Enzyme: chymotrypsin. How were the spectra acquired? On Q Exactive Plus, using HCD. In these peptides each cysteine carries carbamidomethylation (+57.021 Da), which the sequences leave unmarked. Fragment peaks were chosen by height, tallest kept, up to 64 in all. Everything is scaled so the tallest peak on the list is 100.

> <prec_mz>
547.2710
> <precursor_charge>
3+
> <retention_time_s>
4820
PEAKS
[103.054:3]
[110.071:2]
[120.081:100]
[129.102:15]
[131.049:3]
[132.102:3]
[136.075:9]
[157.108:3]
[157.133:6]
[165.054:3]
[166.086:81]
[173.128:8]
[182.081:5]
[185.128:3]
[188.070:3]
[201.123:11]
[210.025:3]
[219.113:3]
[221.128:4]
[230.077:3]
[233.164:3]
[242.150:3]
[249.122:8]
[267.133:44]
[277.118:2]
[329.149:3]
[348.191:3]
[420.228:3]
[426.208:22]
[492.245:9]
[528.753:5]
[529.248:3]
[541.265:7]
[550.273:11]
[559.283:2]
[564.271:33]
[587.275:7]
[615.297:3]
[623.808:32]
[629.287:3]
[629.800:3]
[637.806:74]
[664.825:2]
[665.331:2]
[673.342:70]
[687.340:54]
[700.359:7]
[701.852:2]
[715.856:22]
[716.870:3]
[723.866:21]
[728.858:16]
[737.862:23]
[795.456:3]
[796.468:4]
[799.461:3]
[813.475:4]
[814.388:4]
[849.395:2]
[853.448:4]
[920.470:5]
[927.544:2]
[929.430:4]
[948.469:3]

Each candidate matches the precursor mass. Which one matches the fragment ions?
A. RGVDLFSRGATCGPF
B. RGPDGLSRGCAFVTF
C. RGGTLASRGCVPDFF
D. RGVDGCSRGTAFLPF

RGPDGLSRGCAFVTF, choice B. The b and y ions that match come to 2 for A, 9 for B, 3 for C and 2 for D.

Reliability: secure
Matched peaks:
120.081 → F immonium
166.086 → y1
637.806 → b12++
687.340 → b13++
267.133 → y2
564.271 → b11++
737.862 → b14++
426.208 → b4
728.858 → b14-H2O++
201.123 → int(LS)
173.128 → int(LS-CO)
249.122 → y2-H2O
541.265 → p-H2O+++
528.753 → b10++
629.287 → b12-NH3++
348.191 → y3-H2O
420.228 → b8++
219.113 → int(AF)
665.331 → b7-H2O